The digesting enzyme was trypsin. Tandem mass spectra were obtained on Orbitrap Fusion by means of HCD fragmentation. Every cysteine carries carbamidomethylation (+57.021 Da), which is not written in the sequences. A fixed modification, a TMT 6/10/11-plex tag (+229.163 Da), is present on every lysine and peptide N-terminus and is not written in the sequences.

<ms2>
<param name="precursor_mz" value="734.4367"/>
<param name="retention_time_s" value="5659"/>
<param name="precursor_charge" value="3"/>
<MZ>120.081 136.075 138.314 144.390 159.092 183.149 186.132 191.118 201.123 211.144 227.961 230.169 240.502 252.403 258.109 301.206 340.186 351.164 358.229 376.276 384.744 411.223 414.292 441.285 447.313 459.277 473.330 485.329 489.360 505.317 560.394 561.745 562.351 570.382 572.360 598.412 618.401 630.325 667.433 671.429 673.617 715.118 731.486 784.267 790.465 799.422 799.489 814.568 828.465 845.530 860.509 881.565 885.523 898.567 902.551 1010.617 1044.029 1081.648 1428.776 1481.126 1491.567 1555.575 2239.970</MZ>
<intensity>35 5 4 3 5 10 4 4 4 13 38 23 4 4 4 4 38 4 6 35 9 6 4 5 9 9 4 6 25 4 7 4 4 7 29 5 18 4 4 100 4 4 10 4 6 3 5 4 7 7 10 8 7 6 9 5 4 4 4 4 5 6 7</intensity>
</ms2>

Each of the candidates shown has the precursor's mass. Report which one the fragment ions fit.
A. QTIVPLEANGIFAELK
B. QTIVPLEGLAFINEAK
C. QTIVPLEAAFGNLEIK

C, QTIVPLEAAFGNLEIK.

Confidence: secure
Annotated peaks: 120.08 [immonium F]; 183.15 [int PL-28]; 211.14 [int PL]; 230.17 [intact tag]; 340.19 [int PLE]; 358.23 [b1]; 376.28 [y1]; 411.22 [int PLEA]; 459.28 [b2]; 489.36 [y2]; 572.36 [b3]; 618.40 [y3]; 671.43 [b4]; 731.49 [y4]; 845.53 [y5]; 881.57 [b6]; 885.52 [y6-17]; 902.55 [y6]; 1010.62 [b7]; 1081.65 [b8]